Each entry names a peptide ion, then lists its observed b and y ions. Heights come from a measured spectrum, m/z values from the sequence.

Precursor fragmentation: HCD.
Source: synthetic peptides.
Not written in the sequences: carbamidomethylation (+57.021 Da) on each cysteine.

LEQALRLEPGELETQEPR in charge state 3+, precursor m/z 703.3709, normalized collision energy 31
175.119:40 y1
243.134:480 b2
272.172:530 y2
356.211:30 b6(2+)
371.193:130 b3
401.214:60 y3
442.230:40 b4
529.273:190 y4
554.311:40 b10(2+)
578.286:320 y10(2+)
618.833:100 b11(2+)
630.321:560 y5
711.415:300 b6
759.363:630 y6
777.400:140 y13(2+)
824.499:110 b7
833.942:250 y14(2+)
869.460:410 y15(2+)
872.447:280 y7
933.489:1000 y16(2+)
953.541:650 b8
998.011:240 y17(2+)
1058.511:180 y9
1155.564:320 y10
1236.658:240 b11

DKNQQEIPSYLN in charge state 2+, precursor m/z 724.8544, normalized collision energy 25
133.061:180 y1
244.129:20 b2
246.145:190 y2
409.208:40 y3
477.238:20 b8(2+)
486.231:30 b4
496.240:20 y4
520.754:20 b9(2+)
593.293:1000 y5
602.286:90 b10(2+)
614.289:40 b5
658.828:70 b11(2+)
706.377:90 y6
743.332:90 b6
856.416:560 b7
953.469:20 b8
1040.501:60 b9
1203.564:170 b10
1316.648:40 b11

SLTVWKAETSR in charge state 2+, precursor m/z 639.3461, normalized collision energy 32
175.119:70 y1
201.123:350 b2
262.151:30 y2
302.171:440 b3
346.190:40 y6(2+)
363.199:100 y3
401.239:80 b4
439.230:220 y7(2+)
488.764:120 y8(2+)
492.241:120 y4
539.288:370 y9(2+)
563.278:580 y5
587.319:50 b5
595.830:40 y10(2+)
691.373:630 y6
786.451:20 b7
877.453:1000 y7
915.493:20 b8
976.521:240 y8
1077.569:260 y9

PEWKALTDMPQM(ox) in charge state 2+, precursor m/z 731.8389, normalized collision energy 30
166.053:720 y1
227.103:310 b2
294.112:120 y2
391.165:1000 y3
413.182:150 b3
471.240:40 b8(2+)
522.205:110 y4
541.277:150 b4
585.287:60 b10(2+)
612.314:210 b5
725.398:370 b6
738.280:60 y6
826.446:110 b7
941.473:230 b8
1072.513:290 b9
1236.575:70 y10

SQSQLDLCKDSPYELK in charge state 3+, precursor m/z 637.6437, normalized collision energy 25
147.113:20 y1
216.098:350 b2
260.197:50 y2
303.130:30 b3
490.258:10 y8(2+)
570.274:30 y9(2+)
626.816:70 y10(2+)
649.356:40 y5
684.329:80 y11(2+)
736.388:30 y6
740.871:100 y12(2+)
804.901:100 y13(2+)
848.417:1000 y14(2+)
851.415:30 y7
979.509:10 y8
1139.540:10 y9

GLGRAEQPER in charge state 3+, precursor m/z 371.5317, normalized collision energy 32
171.113:70 b2
175.119:310 y1
201.111:60 y3(2+)
304.162:60 y2
384.235:20 b4
401.214:400 y3
443.230:20 y7(2+)
455.272:10 b5
471.741:1000 y8(2+)
528.283:20 y9(2+)
529.273:60 y4
584.315:90 b6
658.315:30 y5
729.353:90 y6

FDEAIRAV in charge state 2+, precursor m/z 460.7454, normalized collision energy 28
118.086:20 y1
189.123:20 y2
263.103:450 b2
345.224:180 y3
366.687:20 b6(2+)
392.145:100 b3
458.309:290 y4
463.182:50 b4
529.346:500 y5
658.388:1000 y6
732.367:30 b6
773.415:780 y7
803.405:10 b7

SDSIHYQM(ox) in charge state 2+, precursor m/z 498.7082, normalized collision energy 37
166.053:1000 y1
203.066:809 b2
290.098:191 b3
294.112:103 y2
457.175:147 y3
540.241:309 b5
594.234:309 y4
703.305:132 b6
707.318:59 y5
794.350:191 y6
831.363:44 b7
909.377:44 y7

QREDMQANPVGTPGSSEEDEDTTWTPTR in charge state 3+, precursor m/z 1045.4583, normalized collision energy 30
175.119:50 y1
285.167:10 b2
373.219:420 y3
394.671:80 b6(2+)
430.190:60 b7(2+)
474.267:290 y4
487.211:250 b8(2+)
529.237:100 b4
535.738:110 b9(2+)
585.272:50 b10(2+)
613.783:50 b11(2+)
660.346:100 y5
664.307:20 b12(2+)
761.394:100 y6
788.336:130 b6
859.373:200 b7
862.442:220 y7
904.384:720 y16(2+)
954.908:80 y17(2+)
973.416:1000 b8
977.469:150 y8
1070.468:20 b9
1081.480:100 y20(2+)
1106.511:180 y9
1169.537:190 b10
1221.538:140 y10
1226.558:100 b11
1327.606:240 b12
1350.581:120 y11
1479.623:60 y12
1480.628:20 b27(2+)
1566.655:70 y13
1653.688:20 y14
1710.709:20 y15
1807.762:150 y16

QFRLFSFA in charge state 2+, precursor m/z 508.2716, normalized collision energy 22
237.123:620 y2
390.214:230 b6(2+)
692.388:410 b5
779.420:1000 b6
926.488:260 b7

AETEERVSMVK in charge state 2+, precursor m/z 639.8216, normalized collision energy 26
147.113:760 y1
201.087:220 b2
246.181:300 y2
302.135:40 b3
377.222:50 y3
451.714:60 b8(2+)
464.254:130 y4
517.235:120 b9(2+)
539.782:730 y9(2+)
604.303:170 y10(2+)
716.321:30 b6
719.423:60 y6
815.389:120 b7
848.466:130 y7
902.421:190 b8
977.508:130 y8
1033.462:930 b9
1078.556:300 y9
1132.530:1000 b10

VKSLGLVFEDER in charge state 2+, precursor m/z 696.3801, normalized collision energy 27
175.119:80 y1
228.171:360 b2
304.162:520 y2
315.203:110 b3
419.188:50 y3
428.287:60 b4
485.308:30 b5
548.231:50 y4
598.392:110 b6
646.846:360 y11(2+)
695.299:320 y5
697.461:120 b7
794.368:290 y6
844.529:20 b8
907.452:130 y7
964.473:530 y8
973.572:20 b9
1077.557:220 y9
1088.599:180 b10
1164.589:1000 y10
1217.641:10 b11

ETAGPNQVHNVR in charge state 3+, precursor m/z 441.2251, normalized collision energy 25
175.119:50 y1
231.098:40 b2
263.148:10 y4(2+)
274.187:20 y2
312.682:30 y5(2+)
376.712:30 y6(2+)
388.230:60 y3
433.733:130 y7(2+)
482.260:730 y8(2+)
510.770:1000 y9(2+)
525.289:160 y4
546.289:600 y10(2+)
596.813:50 y11(2+)
624.358:90 y5
752.416:60 y6
866.459:40 y7